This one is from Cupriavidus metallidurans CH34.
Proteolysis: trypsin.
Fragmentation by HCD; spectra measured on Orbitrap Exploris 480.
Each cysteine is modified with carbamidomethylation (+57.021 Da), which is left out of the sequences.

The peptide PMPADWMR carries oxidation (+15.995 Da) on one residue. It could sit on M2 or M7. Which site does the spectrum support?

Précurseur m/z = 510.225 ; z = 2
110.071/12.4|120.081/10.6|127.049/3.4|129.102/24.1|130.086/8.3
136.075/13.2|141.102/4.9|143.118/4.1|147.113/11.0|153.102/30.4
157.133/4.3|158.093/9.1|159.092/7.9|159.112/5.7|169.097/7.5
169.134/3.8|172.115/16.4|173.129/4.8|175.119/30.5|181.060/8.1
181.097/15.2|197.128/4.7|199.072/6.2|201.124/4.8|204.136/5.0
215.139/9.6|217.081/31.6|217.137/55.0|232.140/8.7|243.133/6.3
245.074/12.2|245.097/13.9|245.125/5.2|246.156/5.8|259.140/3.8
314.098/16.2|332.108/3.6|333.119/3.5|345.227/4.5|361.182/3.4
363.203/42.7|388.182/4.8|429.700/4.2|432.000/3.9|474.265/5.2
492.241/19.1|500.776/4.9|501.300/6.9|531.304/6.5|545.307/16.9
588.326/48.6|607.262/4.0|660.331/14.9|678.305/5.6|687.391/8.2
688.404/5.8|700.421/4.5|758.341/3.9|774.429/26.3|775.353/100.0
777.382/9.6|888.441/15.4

ion(s): b2 at 245.097, y3 at 492.241 and y6 at 775.353 | fits: M2 | does not fit: M7. The modification resides on M2; written in full, PM(ox)PADWMR.

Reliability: fairly confident
Fragment assignments: 158.093 [y1-NH3]; 159.092 [imm. W]; 175.119 [y1]; 181.097 [b2-CH4SO]; 245.097 [b2]; 388.182 [y6++]; 492.241 [y3]; 607.262 [y4]; 678.305 [y5]; 758.341 [y6-NH3]; 775.353 [y6]